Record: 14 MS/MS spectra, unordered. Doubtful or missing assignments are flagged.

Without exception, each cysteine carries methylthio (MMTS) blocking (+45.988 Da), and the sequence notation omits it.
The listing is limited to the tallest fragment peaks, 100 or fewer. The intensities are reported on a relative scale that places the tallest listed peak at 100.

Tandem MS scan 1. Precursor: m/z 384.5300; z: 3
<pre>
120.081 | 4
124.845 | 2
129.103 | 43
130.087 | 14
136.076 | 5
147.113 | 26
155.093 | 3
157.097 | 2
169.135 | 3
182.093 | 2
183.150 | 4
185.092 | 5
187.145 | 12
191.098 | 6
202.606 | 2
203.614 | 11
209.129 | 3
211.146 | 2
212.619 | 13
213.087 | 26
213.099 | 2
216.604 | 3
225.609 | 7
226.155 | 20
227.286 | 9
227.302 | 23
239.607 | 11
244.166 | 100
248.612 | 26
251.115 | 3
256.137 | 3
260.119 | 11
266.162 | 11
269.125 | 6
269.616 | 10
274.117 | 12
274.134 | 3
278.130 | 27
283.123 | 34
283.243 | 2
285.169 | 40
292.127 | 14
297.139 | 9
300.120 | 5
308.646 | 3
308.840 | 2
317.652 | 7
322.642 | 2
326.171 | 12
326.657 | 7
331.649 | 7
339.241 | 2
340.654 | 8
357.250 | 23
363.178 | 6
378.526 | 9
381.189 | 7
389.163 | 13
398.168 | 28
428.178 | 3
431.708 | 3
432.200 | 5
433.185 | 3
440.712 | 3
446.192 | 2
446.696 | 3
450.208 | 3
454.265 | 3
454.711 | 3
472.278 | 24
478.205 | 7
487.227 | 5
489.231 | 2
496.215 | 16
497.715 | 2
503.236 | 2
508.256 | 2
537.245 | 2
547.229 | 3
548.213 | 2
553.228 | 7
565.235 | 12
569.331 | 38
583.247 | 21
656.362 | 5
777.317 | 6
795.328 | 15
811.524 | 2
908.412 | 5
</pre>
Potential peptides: none found

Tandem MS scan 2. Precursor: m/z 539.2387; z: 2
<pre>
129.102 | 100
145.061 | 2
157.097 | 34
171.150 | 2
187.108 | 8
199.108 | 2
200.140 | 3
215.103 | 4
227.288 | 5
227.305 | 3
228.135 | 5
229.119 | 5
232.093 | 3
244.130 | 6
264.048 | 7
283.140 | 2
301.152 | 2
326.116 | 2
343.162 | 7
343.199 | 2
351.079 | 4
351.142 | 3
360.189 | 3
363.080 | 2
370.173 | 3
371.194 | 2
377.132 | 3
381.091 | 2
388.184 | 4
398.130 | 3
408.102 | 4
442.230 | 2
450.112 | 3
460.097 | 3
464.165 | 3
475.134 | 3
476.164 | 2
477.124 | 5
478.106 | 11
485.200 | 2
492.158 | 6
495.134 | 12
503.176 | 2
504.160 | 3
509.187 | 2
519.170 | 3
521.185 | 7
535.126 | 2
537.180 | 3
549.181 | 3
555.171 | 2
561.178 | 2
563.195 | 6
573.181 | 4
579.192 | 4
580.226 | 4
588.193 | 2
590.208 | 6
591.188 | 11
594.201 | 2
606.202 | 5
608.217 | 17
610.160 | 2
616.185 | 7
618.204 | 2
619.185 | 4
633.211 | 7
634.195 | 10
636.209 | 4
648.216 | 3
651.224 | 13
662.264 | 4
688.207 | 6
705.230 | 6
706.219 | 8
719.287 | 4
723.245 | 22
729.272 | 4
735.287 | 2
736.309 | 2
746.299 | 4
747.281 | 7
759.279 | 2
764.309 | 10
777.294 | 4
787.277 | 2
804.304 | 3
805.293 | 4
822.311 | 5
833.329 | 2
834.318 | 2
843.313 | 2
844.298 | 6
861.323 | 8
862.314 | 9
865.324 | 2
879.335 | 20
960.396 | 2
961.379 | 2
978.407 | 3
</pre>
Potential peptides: unassigned

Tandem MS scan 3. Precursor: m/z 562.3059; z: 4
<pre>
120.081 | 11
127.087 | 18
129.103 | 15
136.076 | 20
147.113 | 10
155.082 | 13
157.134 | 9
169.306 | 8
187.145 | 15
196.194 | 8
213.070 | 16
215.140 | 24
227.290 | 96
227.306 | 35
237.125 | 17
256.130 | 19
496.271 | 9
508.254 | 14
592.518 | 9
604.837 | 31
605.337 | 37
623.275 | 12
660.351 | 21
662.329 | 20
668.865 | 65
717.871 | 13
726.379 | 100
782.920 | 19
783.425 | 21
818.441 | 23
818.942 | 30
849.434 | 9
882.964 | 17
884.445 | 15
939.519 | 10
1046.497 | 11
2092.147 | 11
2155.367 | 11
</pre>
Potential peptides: no confident match

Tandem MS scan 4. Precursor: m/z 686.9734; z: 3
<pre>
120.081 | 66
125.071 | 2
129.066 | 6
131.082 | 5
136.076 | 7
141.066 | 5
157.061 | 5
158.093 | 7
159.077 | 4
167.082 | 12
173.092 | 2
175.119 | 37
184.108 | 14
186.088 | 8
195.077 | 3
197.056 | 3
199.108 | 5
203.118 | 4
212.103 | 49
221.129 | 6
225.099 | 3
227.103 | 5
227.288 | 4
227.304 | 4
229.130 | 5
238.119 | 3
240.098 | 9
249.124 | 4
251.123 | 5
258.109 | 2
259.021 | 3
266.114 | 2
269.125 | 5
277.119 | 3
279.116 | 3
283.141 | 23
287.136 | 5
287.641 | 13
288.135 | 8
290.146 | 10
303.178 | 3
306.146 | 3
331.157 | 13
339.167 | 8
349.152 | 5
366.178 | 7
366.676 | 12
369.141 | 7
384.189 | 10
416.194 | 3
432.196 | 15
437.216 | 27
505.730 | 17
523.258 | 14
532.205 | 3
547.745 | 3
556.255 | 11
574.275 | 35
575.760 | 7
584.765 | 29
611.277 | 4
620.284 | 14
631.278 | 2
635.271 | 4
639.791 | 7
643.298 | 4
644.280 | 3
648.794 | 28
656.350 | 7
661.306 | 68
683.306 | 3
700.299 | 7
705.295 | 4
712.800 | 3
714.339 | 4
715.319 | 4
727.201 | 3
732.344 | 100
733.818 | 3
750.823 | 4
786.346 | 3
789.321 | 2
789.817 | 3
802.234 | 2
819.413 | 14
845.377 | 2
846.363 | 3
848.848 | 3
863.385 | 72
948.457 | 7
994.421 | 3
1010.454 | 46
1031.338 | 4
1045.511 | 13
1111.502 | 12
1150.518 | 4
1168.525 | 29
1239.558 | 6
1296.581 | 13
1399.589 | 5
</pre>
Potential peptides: no confident match

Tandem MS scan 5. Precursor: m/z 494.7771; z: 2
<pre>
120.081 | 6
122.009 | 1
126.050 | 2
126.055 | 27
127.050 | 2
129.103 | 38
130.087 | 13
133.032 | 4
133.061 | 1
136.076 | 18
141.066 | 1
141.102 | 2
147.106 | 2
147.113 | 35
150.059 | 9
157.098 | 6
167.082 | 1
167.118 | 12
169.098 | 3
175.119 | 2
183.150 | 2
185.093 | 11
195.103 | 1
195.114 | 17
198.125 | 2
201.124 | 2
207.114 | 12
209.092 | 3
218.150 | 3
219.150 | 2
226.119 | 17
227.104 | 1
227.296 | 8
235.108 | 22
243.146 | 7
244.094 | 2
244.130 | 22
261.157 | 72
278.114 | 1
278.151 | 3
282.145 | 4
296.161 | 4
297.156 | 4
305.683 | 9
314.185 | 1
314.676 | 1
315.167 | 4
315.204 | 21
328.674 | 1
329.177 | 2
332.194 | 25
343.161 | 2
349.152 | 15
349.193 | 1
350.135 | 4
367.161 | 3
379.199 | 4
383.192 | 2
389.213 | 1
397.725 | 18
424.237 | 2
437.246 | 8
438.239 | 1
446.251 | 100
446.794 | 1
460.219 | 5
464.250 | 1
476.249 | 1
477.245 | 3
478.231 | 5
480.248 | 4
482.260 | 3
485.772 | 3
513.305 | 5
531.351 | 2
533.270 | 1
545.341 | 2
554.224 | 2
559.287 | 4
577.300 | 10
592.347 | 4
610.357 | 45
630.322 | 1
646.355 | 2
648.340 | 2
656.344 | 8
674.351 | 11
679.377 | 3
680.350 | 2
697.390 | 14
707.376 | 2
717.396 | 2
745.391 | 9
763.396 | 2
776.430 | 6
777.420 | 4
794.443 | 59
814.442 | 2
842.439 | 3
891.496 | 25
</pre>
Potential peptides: no peptide assigned

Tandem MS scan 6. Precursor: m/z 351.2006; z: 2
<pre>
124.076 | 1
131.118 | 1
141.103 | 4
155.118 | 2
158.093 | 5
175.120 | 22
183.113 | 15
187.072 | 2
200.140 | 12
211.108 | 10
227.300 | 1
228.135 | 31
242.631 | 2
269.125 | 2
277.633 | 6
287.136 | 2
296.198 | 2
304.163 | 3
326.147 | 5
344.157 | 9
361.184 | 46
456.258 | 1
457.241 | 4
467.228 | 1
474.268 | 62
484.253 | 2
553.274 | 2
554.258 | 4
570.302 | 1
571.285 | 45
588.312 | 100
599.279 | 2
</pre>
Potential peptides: unknown

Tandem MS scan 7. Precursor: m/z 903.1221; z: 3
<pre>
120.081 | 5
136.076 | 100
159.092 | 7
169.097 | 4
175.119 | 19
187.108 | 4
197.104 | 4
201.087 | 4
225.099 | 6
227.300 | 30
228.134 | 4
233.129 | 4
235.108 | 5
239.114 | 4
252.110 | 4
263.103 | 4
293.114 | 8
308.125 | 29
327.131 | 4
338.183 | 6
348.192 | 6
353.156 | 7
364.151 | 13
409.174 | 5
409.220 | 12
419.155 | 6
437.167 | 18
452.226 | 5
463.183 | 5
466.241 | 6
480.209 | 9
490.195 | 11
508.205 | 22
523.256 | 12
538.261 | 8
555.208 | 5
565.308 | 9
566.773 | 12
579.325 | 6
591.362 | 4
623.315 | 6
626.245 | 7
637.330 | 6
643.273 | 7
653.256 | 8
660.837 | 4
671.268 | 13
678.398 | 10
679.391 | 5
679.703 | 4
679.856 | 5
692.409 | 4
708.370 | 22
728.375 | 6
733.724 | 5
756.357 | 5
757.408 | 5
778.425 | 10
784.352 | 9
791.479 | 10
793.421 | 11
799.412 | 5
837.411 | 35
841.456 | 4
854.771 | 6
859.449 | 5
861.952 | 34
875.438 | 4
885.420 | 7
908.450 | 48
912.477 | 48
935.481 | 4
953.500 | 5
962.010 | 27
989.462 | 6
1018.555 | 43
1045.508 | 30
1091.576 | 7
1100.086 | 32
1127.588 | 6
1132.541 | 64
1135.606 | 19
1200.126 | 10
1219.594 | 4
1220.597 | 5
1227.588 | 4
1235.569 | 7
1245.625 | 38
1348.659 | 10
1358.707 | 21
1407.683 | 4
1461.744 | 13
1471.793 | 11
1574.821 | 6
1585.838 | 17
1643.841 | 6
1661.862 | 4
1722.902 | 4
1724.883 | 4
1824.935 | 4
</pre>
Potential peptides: none found

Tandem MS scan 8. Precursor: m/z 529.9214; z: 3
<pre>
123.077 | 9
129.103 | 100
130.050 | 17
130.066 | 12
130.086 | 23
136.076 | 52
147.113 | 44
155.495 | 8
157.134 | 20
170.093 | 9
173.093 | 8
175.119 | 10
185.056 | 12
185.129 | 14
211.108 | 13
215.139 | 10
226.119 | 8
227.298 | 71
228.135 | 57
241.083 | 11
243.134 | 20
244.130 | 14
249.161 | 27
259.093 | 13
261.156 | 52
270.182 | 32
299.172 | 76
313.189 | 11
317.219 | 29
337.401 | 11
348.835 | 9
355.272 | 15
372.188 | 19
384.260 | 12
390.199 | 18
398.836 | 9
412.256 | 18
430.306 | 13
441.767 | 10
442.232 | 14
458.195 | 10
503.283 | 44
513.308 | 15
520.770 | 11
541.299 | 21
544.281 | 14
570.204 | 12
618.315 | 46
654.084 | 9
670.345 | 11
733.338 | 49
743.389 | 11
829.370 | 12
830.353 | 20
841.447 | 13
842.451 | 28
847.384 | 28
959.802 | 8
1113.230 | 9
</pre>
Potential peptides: no confident match

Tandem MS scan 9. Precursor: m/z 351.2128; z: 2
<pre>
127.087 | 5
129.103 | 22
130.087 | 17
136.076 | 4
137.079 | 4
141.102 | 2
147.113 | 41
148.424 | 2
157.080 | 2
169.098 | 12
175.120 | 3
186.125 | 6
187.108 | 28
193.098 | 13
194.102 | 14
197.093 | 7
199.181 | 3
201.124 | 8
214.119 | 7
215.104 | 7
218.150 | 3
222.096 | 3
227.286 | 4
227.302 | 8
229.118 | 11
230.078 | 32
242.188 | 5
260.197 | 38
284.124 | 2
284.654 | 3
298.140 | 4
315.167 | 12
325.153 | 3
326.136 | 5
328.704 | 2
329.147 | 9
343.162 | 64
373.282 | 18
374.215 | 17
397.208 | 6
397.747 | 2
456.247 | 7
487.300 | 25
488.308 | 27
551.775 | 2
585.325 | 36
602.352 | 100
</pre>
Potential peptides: {"VGGDILK": "85%"}
Peak identities: 147.113 y1 | 260.197 y2 | 373.282 y3 | 488.308 y4 | 602.352 y6 | 214.119 b3 | 329.147 b4 | 130.087 y1-NH3 | 242.188 y2-H2O | 585.325 y6-NH3 | 129.103 a2 | 186.125 a3 | 201.124 DI-CO internal | 229.118 DI internal | 230.078 GGD internal | 343.162 GGDI internal

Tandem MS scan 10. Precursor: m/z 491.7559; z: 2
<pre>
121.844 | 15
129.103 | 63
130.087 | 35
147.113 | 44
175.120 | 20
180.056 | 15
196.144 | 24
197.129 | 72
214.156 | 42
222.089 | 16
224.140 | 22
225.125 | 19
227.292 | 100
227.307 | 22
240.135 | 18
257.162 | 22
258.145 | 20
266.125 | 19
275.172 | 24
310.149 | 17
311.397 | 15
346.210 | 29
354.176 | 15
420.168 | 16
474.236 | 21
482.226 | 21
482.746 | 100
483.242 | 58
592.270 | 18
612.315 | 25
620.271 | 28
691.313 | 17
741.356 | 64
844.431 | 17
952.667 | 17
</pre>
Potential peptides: no peptide assigned

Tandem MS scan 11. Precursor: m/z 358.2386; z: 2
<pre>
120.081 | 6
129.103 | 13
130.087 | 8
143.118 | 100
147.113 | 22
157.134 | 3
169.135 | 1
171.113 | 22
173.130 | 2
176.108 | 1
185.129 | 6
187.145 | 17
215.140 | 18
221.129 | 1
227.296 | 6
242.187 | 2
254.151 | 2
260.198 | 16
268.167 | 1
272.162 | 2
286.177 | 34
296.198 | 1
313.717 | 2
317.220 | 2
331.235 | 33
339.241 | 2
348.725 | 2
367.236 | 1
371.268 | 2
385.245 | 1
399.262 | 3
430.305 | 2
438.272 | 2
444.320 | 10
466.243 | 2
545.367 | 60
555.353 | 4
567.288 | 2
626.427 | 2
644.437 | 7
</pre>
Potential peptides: {"AVTIALK": "95%"}
Peak identities: 147.113 y1 | 260.198 y2 | 331.235 y3 | 444.320 y4 | 545.367 y5 | 644.437 y6 | 171.113 b2 | 272.162 b3 | 385.245 b4 | 129.103 y1-H2O | 130.087 y1-NH3 | 242.187 y2-H2O | 626.427 y6-H2O | 313.717 y6-H2O^2 | 254.151 b3-H2O | 367.236 b4-H2O | 438.272 b5-H2O | 143.118 a2 | 157.134 IA-CO internal | 185.129 IA internal | 187.145 TI-CO internal | 215.140 TI internal | 268.167 TIA-H2O internal | 286.177 TIA internal | 399.262 TIAL internal

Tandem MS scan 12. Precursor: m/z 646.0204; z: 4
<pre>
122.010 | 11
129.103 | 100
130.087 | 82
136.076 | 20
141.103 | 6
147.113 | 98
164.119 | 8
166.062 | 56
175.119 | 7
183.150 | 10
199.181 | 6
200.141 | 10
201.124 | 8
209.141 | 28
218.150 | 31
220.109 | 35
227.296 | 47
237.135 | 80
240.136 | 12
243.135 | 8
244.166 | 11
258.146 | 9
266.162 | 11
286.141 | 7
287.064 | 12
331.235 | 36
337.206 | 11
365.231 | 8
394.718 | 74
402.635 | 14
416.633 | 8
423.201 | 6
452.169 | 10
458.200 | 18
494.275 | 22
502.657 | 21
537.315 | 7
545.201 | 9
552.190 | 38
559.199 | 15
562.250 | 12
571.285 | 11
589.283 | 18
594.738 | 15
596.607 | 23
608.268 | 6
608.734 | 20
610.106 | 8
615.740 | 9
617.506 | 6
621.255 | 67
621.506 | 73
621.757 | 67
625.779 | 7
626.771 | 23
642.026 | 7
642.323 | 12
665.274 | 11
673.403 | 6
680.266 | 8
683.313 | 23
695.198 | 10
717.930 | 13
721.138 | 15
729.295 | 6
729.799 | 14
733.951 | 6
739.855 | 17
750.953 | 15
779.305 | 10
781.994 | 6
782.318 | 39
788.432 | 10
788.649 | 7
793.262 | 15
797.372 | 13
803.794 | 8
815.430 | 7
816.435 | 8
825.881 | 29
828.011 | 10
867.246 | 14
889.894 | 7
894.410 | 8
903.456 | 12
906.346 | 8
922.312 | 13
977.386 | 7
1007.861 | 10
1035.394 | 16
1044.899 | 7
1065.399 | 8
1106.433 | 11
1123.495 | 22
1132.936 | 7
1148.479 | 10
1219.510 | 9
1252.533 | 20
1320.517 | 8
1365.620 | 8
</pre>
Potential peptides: unknown

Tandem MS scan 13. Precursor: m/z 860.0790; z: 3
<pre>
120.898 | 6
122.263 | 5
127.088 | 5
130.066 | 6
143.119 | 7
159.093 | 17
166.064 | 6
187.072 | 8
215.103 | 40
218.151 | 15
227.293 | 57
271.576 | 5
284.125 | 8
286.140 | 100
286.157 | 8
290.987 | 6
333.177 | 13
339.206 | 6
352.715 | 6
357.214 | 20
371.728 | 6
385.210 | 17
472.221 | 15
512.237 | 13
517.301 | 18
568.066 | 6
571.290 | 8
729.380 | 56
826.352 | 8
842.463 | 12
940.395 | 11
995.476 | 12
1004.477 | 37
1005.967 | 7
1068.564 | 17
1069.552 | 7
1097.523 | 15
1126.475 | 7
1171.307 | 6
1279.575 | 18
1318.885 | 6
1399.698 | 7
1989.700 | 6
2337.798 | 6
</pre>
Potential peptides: none found

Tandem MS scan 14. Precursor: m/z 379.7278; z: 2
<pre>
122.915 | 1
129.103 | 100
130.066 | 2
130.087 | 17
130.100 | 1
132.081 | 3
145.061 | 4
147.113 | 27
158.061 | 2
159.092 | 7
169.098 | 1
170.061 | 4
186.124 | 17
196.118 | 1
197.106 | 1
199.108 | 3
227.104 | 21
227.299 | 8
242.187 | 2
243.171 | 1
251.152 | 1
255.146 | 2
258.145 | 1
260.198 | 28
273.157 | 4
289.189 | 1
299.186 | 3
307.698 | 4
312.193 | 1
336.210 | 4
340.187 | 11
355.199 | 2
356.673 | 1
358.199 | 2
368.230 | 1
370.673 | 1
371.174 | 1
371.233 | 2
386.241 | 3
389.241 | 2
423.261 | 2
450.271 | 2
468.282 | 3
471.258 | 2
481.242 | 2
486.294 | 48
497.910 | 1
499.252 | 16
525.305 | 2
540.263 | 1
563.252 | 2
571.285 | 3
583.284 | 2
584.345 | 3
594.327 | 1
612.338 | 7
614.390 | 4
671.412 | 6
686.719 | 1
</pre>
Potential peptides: unidentified

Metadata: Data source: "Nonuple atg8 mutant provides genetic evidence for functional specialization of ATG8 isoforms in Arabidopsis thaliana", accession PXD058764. Sample from Arabidopsis thaliana. Sample details: strain: Col-0; material: seedlings, 7-day-old; extract: streptavidin pull-down of biotinylated proteins, on-bead trypsin digest. The proteins underwent trypsin digestion. The instrument was Orbitrap Exploris 480, and the fragmentation method was HCD.